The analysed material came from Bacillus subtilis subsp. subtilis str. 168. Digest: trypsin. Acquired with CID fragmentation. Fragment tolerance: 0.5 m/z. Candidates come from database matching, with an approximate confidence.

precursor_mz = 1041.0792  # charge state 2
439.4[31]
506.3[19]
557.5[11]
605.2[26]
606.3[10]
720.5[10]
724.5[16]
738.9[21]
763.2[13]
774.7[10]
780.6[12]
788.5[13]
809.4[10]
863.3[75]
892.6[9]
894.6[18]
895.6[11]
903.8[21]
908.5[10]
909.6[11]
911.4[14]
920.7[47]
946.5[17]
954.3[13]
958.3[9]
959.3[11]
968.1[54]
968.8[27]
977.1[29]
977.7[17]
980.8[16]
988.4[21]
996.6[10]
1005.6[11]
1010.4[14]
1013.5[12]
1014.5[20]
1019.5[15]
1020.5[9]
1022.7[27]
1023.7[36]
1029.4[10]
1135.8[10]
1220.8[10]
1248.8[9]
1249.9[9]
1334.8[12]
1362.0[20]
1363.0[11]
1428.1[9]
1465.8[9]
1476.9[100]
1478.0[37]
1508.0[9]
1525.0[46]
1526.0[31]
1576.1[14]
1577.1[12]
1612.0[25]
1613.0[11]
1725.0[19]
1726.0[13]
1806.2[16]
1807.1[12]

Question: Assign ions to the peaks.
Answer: 506.3 -> y4, 605.2 -> y5, 720.5 -> y6, 946.5 -> y8, 1428.1 -> y12, 1525.0 -> y13, 763.2 -> y13++, 1612.0 -> y14, 1725.0 -> y15, 863.3 -> y15++, 920.7 -> y16++, 977.1 -> y17++, 557.5 -> b5, 1135.8 -> b10, 1248.8 -> b11, 1362.0 -> b12, 1476.9 -> b13, 1576.1 -> b14, 1806.2 -> b16, 1508.0 -> y13-NH3, 968.1 -> b17++ or y17-H2O++, 606.3 -> y5 13C, 1363.0 -> b12 13C, 1478.0 -> b13 13C, 1526.0 -> y13 13C, 1577.1 -> b14 13C, 1613.0 -> y14 13C, 1726.0 -> y15 13C, 1807.1 -> b16 13C

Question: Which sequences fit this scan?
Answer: KIDISPPRVELLDVTEEK
Match confidence: 0.99

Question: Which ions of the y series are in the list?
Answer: y4, y5, y6, y8, y12, y13, y14, y15, y16 and y17.

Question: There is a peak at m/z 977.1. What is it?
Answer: m/z 977.1 is due to y17++, that is, the last 17 residues (IDISPPRVELLDVTEEK), charge 2+.